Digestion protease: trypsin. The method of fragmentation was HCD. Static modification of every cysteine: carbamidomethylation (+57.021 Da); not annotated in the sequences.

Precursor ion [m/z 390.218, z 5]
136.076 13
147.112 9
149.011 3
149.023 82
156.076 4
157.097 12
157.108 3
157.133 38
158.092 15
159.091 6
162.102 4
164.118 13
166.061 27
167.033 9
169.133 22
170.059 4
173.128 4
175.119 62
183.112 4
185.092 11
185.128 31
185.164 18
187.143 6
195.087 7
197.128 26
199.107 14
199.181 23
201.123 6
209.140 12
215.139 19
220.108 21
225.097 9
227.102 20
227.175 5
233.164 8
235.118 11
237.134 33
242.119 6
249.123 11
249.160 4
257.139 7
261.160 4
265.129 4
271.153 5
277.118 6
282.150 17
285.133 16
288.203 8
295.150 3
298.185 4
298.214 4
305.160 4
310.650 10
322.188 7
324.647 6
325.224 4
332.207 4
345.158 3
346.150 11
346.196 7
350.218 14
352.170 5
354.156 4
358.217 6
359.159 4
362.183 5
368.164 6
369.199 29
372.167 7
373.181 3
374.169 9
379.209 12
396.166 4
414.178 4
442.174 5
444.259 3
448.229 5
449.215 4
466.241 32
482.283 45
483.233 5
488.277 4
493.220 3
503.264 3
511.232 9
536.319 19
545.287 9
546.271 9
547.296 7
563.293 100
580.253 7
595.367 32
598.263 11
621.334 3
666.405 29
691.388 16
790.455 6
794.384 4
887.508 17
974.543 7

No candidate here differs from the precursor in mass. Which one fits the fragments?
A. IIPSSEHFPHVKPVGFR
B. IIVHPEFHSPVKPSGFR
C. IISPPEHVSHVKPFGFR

Option B. In terms of matched b and y ions, the counts are 4 for A, 13 for B and 5 for C.

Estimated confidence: very high, 99%
Fragment matches:
- 175.119: y1
- 322.188: y2
- 379.209: y3
- 466.241: y4
- 563.293: y5
- 282.150: y5²⁺
- 691.388: y6
- 346.196: y6²⁺
- 790.455: y7
- 887.508: y8
- 444.259: y8²⁺
- 974.543: y9
- 227.175: b2
- 157.108: y1-H2O
- 158.092: y1-NH3
- 305.160: y2-NH3
- 362.183: y3-NH3
- 448.229: y4-H2O
- 449.215: y4-NH3
- 545.287: y5-H2O
- 546.271: y5-NH3
- 547.296: y10-H2O²⁺
- 199.181: a2
- 325.224: internal-PVK
- 350.218: internal-IVH
- 354.156: internal-FHS-H2O
- 372.167: internal-FHS
- 374.169: internal-PEF
- 396.166: internal-EFH-H2O
- 414.178: internal-EFH
- 511.232: internal-HPEF
- 598.263: internal-PEFHS